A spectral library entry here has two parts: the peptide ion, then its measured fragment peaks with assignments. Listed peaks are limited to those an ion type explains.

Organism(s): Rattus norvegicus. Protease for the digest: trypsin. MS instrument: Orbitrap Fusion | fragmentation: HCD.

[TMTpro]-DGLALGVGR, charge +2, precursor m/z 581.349
- 158.0922 135 "y1-NH3"
- 175.1189 385 "y1"
- 215.1138 127 "y2-NH3"
- 232.1404 84 "y2"
- 242.1499 80 "int. GLA"
- 305.2143 381 "intact tag"
- 331.2084 49 "y3"
- 371.2035 52 "y4-NH3"
- 388.2300 92 "y4"
- 420.2411 132 "b1"
- 477.2628 57 "b2"
- 484.2874 53 "y5-NH3"
- 501.3141 81 "y5"
- 562.3514 53 "a3"
- 572.3493 45 "y6"
- 590.3467 188 "b3"
- 661.3837 287 "b4"
- 742.4568 999 "y8"
- 774.4673 64 "b5"
- 831.4889 159 "b6"
Match confidence: very high, 99%

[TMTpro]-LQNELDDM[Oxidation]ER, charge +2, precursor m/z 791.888
- 158.0922 51 "y1-NH3"
- 175.1189 411 "y1"
- 286.1510 91 "y2-H2O"
- 304.1612 82 "y2"
- 305.2142 250 "intact tag"
- 387.1985 534 "y3-CH4SO"
- 390.3035 149 "a1"
- 418.2982 292 "b1"
- 451.1964 128 "y3"
- 502.2252 442 "y4-CH4SO"
- 546.3566 148 "b2"
- 566.2237 100 "y4"
- 660.3997 77 "b3"
- 730.3364 110 "y6-CH4SO"
- 759.8890 999 "parent-CH4SO^2+"
- 789.4420 124 "b4"
- 973.4233 73 "y8-CH4SO"
- 1017.5519 157 "b6"
- 1101.4808 55 "y9-CH4SO"
- 1132.5798 128 "b7"
Match confidence: very high, 99%

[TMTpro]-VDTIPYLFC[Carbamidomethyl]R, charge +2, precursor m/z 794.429
- 120.0808 254 "imm F"
- 136.0757 338 "imm Y"
- 158.0923 108 "y1-NH3"
- 175.1189 724 "y1"
- 305.2142 483 "intact tag"
- 318.1229 290 "y2-NH3"
- 335.1495 130 "y2"
- 374.2072 402 "int. IPY"
- 376.2880 256 "a1"
- 404.2827 318 "b1"
- 465.1910 225 "y3-NH3"
- 519.3096 420 "b2"
- 521.2747 123 "int. PYLF"
- 578.2752 107 "y4-NH3"
- 595.3024 109 "y4"
- 602.3461 132 "b3-H2O"
- 620.3569 357 "b3"
- 705.4465 111 "a4"
- 733.4407 506 "b4"
- 838.3917 337 "y6-NH3"
- 855.4169 512 "y6"
- 968.5008 139 "y7"
- 993.5563 138 "b6"
- 1069.5490 999 "y8"
- 1184.5763 226 "y9"
Match confidence: very high, 99%

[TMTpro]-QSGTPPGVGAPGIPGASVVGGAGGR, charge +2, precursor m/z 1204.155
- 155.0813 44 "int. PG"
- 226.1186 43 "int. GAP"
- 289.1619 44 "y3"
- 305.2144 162 "intact tag"
- 351.2025 111 "int. PPGV"
- 382.2082 47 "int. PGVGA"
- 405.2778 149 "a1"
- 408.2240 46 "int. PPGVG"
- 417.2205 44 "y5"
- 433.2728 507 "b1"
- 474.2416 196 "y6"
- 479.2609 143 "int. PPGVGA"
- 520.3049 217 "b2"
- 573.3097 107 "y7"
- 577.3264 307 "b3"
- 650.3787 455 "a4"
- 660.3628 127 "b4-H2O"
- 672.3788 43 "y8"
- 678.3739 999 "b4"
- 759.4092 65 "y9"
- 865.4697 215 "y21^2+"
- 929.5000 82 "b7"
- 967.5004 40 "y12-NH3"
- 968.4965 46 "y12-NH3 M+1"
- 984.5210 587 "y12"
- 1000.5731 47 "a8"
- 1028.5679 98 "b8"
- 1156.6222 78 "b10"
- 1157.6315 85 "b10 M+1"
- 1251.6786 369 "y15"
- 1252.6819 499 "y15 M+1"
- 1379.7368 135 "y17"
- 1380.7415 221 "y17 M+1"
- 1632.8807 48 "y20"
- 1729.9341 104 "y21"
Match confidence: very high, 99%

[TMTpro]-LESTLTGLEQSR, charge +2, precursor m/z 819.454
- 158.0924 196 "y1-NH3"
- 175.1190 805 "y1"
- 245.1244 235 "y2-NH3"
- 262.1510 171 "y2"
- 305.2145 910 "intact tag"
- 390.2097 853 "y3"
- 390.3036 591 "a1"
- 418.2987 999 "b1"
- 519.2519 157 "y4"
- 547.3413 575 "b2"
- 634.3732 241 "b3"
- 689.3576 363 "y6"
- 717.4090 199 "b4-H2O"
- 735.4205 550 "b4"
- 790.4046 336 "y7"
- 810.4505 336 "parent-H2O^2+"
- 848.5046 282 "b5"
- 903.4903 205 "y8"
- 949.5533 176 "b6"
- 1004.5362 282 "y9"
- 1006.5728 427 "b7"
- 1091.5686 907 "y10"
- 1220.6108 634 "y11"
Match confidence: very high, 99%